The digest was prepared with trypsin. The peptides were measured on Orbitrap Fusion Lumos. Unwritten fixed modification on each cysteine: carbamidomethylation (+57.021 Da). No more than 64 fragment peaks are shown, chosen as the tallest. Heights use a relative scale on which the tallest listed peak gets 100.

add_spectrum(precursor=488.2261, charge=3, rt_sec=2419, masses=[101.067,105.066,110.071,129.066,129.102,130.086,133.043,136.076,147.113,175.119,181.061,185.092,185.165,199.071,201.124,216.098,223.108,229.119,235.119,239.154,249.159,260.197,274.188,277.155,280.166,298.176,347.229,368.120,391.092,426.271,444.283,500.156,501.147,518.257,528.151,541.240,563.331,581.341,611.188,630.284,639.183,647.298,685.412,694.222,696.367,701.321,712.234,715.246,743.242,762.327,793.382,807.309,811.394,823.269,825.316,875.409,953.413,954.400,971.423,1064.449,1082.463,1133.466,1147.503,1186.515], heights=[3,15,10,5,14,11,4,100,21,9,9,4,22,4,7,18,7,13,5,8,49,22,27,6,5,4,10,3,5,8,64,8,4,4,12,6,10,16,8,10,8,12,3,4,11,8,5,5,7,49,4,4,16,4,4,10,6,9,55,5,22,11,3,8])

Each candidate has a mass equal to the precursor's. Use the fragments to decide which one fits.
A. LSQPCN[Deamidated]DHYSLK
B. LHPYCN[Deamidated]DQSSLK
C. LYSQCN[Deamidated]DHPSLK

Option C, LYSQCN[Deamidated]DHPSLK. Ion types: b and y; matched: 4 for A, 3 for B and 10 for C.

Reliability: 0.99
Annotation: [(147.113, "y1"), (260.197, "y2"), (347.229, "y3"), (444.283, "y4"), (581.341, "y5"), (696.367, "y6"), (811.394, "y7"), (971.423, "y8"), (1186.515, "y10"), (277.155, "b2"), (129.102, "y1-H2O"), (130.086, "y1-NH3"), (426.271, "y4-H2O"), (563.331, "y5-H2O"), (793.382, "y7-H2O"), (953.413, "y8-H2O"), (954.400, "y8-NH3"), (1082.463, "y9-NH3"), (541.240, "y9-H2O 2+"), (249.159, "a2"), (185.092, "PS internal"), (201.124, "SL internal"), (216.098, "SQ internal"), (235.119, "HP internal"), (280.166, "PSL-H2O internal"), (298.176, "PSL internal"), (368.120, "N[Deamidated]DH internal"), (391.092, "CN[Deamidated]D internal"), (528.151, "CN[Deamidated]DH internal"), (110.071, "H immonium"), (133.043, "C(cam) immonium"), (136.076, "Y immonium")]